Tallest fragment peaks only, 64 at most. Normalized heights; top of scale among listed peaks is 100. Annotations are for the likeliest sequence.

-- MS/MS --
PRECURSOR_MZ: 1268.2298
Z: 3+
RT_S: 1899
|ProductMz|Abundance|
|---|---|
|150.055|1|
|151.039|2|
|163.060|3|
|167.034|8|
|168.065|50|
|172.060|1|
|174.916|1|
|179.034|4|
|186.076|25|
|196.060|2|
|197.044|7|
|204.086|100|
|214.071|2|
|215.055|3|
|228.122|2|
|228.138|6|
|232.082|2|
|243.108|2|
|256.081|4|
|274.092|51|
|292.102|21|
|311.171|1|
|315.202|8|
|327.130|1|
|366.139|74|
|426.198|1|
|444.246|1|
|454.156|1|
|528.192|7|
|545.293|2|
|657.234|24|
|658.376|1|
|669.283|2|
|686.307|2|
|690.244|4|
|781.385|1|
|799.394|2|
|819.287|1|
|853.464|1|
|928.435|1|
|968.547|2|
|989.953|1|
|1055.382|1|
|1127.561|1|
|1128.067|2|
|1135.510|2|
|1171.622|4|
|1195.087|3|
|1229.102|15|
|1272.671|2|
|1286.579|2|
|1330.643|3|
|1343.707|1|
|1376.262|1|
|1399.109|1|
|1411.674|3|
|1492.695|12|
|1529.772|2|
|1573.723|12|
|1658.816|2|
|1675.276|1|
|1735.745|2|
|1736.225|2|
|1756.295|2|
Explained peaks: 315.202 is y3, 444.246 is y4, 545.293 is y5, 658.376 is y6, 968.547 is y9, 686.307 is b7, 799.394 is b8, 928.435 is b9, 1286.579 is b13, 327.130 is b4-H2O, 426.198 is b5-H2O, 669.283 is b7-NH3, 781.385 is b8-H2O, 168.065 is ox HexNAc-2H2O, 186.076 is ox HexNAc-H2O, 204.086 is ox HexNAc, 274.092 is ox NeuAc-H2O, 292.102 is ox NeuAc, 366.139 is ox HexHexNAc, 528.192 is ox Hex2HexNAc, 657.234 is ox HexHexNAcNeuAc, 1127.561 is Y0++, 1229.102 is Y1++, 1330.643 is Y2++, 1411.674 is Y3++, 1492.695 is Y4++, 1573.723 is Y5++, 243.108 is internal-NQ, 311.171 is internal-PVN, 1128.067 is Y0++ 13C
Sequence: ADGTVNQIEGEATPVN[Glycan:HexNAc3Hex4NeuAc1]LTEPAK
Probability: 90%
Modified residues: an N-glycan of composition HexNAc3Hex4NeuAc1 on N16 | Calculated mass: 3801.6573 Da | Backbone bonds with an ion: 8 of 21 | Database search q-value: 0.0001 | Measured neutral mass: 3801.668 Da | Residues whose order the peaks leave open: A1-Q7, G10-T13, P14-N16, P20-K22

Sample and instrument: The sample: material: serum. The protease here was trypsin. Fragmentation | HCD.